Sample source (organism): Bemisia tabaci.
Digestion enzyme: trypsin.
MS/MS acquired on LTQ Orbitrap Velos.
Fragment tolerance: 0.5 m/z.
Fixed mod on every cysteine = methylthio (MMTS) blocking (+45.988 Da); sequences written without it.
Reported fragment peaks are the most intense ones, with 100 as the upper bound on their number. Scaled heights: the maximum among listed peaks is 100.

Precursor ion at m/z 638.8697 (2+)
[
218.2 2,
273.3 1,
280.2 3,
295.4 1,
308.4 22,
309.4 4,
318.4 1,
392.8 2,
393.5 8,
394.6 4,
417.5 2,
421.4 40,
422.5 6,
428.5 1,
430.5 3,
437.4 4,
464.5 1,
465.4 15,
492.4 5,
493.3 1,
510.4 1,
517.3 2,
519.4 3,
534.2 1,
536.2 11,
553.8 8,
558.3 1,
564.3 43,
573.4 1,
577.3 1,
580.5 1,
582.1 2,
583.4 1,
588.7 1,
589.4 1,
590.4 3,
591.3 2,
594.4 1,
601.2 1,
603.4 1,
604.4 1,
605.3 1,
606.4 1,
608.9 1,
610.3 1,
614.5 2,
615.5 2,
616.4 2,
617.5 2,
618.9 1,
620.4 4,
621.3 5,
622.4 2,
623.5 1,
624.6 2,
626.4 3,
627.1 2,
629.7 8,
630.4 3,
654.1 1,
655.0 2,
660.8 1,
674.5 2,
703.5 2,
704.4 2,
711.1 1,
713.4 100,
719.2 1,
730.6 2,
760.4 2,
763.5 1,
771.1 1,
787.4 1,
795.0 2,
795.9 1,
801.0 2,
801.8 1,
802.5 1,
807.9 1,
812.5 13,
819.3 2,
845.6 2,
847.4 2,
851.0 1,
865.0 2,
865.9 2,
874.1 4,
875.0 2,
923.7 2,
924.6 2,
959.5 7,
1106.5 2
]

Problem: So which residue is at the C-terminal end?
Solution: Residue: lysine (K).

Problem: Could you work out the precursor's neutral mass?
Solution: From (m/z − 1.00728) × 2 we get 1275.725 Da.

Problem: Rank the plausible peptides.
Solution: VAFFVPVSPSVK [99%]

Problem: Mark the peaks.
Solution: y7 = 713.4, b5 = 564.3, b4 = 465.4, y8 = 812.5, a5 = 536.2, precursor-18^2+ = 629.7, y10^2+ = 553.8, y9 = 959.5, b8 = 847.4, y5 = 517.3, y6 = 616.4, y10 = 1106.5, b7 = 760.4

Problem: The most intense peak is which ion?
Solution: The identity of the m/z 713.4 peak is y7: the last 7 residues (PVSPSVK), charge 1+.

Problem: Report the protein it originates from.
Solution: SP32.0 (A0A7S5LK49), residues 126 to 137; the same sequence is also encoded elsewhere (other genes: 1).

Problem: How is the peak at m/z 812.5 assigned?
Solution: For m/z 812.5, the assignment is y8: the last 8 residues (VPVSPSVK), charge 1+.

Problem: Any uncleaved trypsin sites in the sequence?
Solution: No site was missed.